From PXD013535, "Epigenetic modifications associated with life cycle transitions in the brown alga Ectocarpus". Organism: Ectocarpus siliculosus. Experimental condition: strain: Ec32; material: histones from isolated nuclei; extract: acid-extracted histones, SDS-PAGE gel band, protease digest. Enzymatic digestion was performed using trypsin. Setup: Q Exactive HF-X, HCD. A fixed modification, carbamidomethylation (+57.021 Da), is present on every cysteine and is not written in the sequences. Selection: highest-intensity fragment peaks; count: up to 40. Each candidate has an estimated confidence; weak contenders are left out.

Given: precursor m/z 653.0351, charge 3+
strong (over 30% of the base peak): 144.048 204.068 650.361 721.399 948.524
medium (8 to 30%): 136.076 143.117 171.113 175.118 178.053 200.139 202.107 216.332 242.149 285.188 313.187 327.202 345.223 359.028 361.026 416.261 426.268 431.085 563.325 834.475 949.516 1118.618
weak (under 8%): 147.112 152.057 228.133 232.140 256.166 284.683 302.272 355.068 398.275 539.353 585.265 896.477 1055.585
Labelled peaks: 143.117 (a2), 171.113 (b2), 175.118 (y1), 200.139 (IN-CO internal), 228.133 (IN internal), 232.140 (y2), 242.149 (b3), 256.166 (AAI internal), 313.187 (b4), 345.223 (y3), 398.275 (a5), 416.261 (y4), 426.268 (b5), 539.353 (b6), 563.325 (y5), 650.361 (y6), 721.399 (y7), 834.475 (y8), 896.477 (b10), 948.524 (y9), 1118.618 (y11)
Assignment: AVAAILGDQGINIASFALGR [secure, 99%]
Precursor error: +2.1 ppm
Matched intensity: 51%
Source protein: D-3-phosphoglycerate dehydrogenase (PDGH, D7FLK7)
Residues: 511-530
Taxon: Ectocarpus siliculosus
Precursor neutral mass: 1956.083 Da
Residues the ladder does not order: A1-V2, G7-Q9